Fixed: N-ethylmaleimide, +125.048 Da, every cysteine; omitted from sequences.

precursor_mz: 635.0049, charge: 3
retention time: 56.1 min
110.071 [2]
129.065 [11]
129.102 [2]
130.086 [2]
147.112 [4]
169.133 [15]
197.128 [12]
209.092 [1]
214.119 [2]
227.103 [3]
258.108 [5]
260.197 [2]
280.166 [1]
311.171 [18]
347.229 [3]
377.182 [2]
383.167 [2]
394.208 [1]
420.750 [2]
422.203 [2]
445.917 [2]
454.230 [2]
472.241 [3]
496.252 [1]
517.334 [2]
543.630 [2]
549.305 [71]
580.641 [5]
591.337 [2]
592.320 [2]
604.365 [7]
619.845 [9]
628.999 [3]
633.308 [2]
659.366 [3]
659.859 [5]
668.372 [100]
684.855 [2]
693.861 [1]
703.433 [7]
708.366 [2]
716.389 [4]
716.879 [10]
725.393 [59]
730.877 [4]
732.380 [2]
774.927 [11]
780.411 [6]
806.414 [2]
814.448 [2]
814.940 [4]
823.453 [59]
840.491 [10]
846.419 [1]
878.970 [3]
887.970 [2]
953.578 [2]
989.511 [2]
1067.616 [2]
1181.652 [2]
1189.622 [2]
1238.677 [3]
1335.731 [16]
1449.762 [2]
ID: GAEPVNPGNNLHVSGLSLK - 0.99
Calculated mass: 1901.9959 Da
Precursor mass error: -1.6 ppm
Matched intensity: 91%
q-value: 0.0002
Order taken from the database: G1-A2, G15-L16
Matched peaks: 668.372 is y13(2+) | 549.305 is y16(3+) | 725.393 is y14(2+) | 823.453 is y16(2+) | 311.171 is internal PVN | 1335.731 is y13 | 169.133 is internal PV-CO | 197.128 is internal PV | 129.065 is b2 | 774.927 is y15(2+) | 716.879 is y14-NH3(2+) | 840.491 is y8 | 619.845 is y12(2+) | 604.365 is y6 | 703.433 is y7 | 659.859 is y13-NH3(2+) | 258.108 is b3 | 814.940 is y16-NH3(2+) | 147.112 is y1 | 716.389 is y14-H2O(2+) | 347.229 is y3 | 659.366 is y13-H2O(2+) | 628.999 is prec-H2O(3+) | 227.103 is internal EP | 1238.677 is y12 | 887.970 is y17(2+) | 1067.616 is y10 | 633.308 is internal PGNNLH | 517.334 is y5 | 1181.652 is y11 | 953.578 is y9 | 592.320 is y17(3+) | 110.071 is imm H | 129.102 is y1-H2O | 454.230 is b5 | 214.119 is internal VN | 420.750 is y8(2+) | 591.337 is y11(2+) | 383.167 is internal NPGN | 130.086 is y1-NH3 | 260.197 is y2 | 814.448 is y16-H2O(2+) | 496.252 is internal PGNNL | 209.092 is internal EP-H2O

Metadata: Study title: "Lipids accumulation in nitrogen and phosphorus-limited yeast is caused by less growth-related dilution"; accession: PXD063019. Organisms in this study: Yarrowia lipolytica and Rhodotorula toruloides. Proteins were subjected to digestion with trypsin. Fragmentation method: HCD.